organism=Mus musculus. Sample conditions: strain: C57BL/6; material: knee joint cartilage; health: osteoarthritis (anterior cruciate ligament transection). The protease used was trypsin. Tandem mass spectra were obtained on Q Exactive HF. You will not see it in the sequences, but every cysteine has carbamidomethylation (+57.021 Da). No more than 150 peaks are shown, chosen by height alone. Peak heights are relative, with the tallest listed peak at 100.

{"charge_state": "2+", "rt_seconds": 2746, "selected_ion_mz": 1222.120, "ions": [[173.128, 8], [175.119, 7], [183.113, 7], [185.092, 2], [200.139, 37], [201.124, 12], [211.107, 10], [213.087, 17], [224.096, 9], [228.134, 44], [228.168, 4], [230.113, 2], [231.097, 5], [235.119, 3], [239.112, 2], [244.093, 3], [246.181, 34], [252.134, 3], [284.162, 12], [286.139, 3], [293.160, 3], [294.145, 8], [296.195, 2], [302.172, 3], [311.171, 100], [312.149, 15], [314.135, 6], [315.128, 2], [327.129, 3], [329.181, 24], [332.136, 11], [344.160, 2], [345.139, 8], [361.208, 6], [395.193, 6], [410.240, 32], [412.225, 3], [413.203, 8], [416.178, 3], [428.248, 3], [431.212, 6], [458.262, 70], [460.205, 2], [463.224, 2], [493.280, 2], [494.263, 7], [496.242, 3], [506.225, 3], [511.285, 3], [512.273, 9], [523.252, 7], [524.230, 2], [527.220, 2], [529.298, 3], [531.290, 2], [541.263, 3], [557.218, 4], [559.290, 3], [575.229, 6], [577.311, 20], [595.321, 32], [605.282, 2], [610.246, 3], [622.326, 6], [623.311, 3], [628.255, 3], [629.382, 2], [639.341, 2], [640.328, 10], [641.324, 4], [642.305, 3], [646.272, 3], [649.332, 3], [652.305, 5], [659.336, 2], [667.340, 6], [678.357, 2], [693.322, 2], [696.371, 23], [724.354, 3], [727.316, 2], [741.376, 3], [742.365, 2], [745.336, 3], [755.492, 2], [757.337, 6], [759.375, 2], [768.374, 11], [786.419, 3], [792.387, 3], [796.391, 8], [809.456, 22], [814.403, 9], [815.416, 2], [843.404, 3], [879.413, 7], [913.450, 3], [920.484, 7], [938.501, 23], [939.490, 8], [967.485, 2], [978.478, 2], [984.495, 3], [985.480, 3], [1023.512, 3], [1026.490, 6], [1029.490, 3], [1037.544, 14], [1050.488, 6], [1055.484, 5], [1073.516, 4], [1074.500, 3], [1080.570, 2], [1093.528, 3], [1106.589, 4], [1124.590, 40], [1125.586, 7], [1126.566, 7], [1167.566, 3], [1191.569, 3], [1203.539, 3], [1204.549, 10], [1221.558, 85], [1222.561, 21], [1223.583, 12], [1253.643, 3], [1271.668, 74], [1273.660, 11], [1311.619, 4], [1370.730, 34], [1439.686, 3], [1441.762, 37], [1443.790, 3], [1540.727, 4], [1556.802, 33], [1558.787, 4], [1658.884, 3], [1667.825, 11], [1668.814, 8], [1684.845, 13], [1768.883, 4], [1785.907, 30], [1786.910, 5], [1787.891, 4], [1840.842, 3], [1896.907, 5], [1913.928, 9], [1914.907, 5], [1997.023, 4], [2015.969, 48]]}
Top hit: NLTVTETQDAVFSVELTHPDVK
Confidence: 0.99
Mods: none; Formula: C107H171N27O38; Theoretical neutral mass: 2442.2278 Da; Share of listed intensity explained: 67%; Backbone bonds with an ion: 19 of 21; Protein: Titin (Ttn, A2ASS6); Location: 2721-2742; Taxon: Mus musculus; Precursor neutral mass: 2442.225 Da
Peak annotations: 173.128 -> internal TV-CO, 183.113 -> internal TV-H2O, 185.092 -> internal PD-CO, 200.139 -> a2, 201.124 -> internal TV, 211.107 -> b2-NH3, 213.087 -> internal PD, 228.134 -> b2, 230.113 -> internal TQ, 231.097 -> internal TE, 235.119 -> internal HP, 239.112 -> internal TH, 244.093 -> internal QD, 246.181 -> y2, 284.162 -> internal TVT-H2O, 286.139 -> internal DAV, 302.172 -> internal TVT, 311.171 -> b3-H2O, 315.128 -> internal QDA, 327.129 -> internal TQD-H2O, 329.181 -> b3, 345.139 -> internal TQD, 361.208 -> y3, 410.240 -> b4-H2O, 416.178 -> internal TQDA, 428.248 -> b4, 431.212 -> internal TVTE, 458.262 -> y4, 460.205 -> internal TETQ, 511.285 -> b5-H2O, 512.273 -> b5-NH3, 529.298 -> b5, 577.311 -> y5-H2O, 595.321 -> y5, 640.328 -> b6-H2O, 678.357 -> y6-H2O, 696.371 -> y6, 741.376 -> b7-H2O, 742.365 -> b7-NH3, 759.375 -> b7, 809.456 -> y7, 920.484 -> y8-H2O, 938.501 -> y8, 984.495 -> b18-H2O++, 1037.544 -> y9, 1055.484 -> b10-H2O, 1073.516 -> b10, 1106.589 -> y10-H2O, 1124.590 -> y10, 1125.586 -> y10 isotope, 1253.643 -> y11-H2O, 1271.668 -> y11, 1370.730 -> y12, 1441.762 -> y13, 1556.802 -> y14, 1667.825 -> y15-NH3, 1684.845 -> y15, 1768.883 -> y16-NH3, 1785.907 -> y16, 1786.910 -> y16 isotope, 1896.907 -> y17-H2O, 1914.907 -> y17, 2015.969 -> y18